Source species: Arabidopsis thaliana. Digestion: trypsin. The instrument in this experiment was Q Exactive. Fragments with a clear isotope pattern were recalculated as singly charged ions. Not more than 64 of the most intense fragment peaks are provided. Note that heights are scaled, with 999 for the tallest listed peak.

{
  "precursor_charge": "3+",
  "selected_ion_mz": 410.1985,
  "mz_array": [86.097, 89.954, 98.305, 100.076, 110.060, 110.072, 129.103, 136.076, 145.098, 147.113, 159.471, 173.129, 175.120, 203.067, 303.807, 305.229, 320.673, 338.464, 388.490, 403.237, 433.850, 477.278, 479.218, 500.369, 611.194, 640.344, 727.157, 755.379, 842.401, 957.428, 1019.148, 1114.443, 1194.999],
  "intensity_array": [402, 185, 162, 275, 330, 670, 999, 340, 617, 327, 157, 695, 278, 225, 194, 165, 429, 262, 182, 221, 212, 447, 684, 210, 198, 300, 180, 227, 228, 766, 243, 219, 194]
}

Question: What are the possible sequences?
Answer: ATVDSDYSSKR
Certainty: firm

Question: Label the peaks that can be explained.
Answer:
136.076,Y immonium
145.098,a2
175.120,y1
320.673,y5++
477.278,y4
479.218,y8++
640.344,y5
842.401,y7
957.428,y8